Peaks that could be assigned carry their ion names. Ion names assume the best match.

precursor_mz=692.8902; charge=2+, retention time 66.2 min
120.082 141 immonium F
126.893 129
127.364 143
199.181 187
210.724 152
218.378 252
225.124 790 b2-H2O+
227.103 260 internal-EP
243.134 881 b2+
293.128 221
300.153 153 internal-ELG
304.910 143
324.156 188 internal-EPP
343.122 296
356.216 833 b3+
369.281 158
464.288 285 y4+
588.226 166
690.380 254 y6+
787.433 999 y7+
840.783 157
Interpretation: [Acetyl]-SILLEPPELGFK, probability 85%
Modified residues: acetylation on the N-terminus
Calculated mass: 1383.7650 Da
Mass error: +0.6 ppm
Explained intensity: 70%
Order not fixed by the main ion series: S1-I2, L4-E5, P7-E8, L9-K12

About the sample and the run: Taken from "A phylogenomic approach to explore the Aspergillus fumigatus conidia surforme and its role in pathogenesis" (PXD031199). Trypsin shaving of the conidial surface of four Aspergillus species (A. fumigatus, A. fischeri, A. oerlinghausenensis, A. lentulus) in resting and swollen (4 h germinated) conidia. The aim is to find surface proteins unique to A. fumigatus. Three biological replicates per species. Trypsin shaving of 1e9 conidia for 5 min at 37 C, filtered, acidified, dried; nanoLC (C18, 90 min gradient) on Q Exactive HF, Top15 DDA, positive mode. The sample: material: conidial surface peptides (trypsin shaving); medium: potato dextrose agar. The peptides come from proteins digested with trypsin. The mass spectrometer was Q Exactive HF.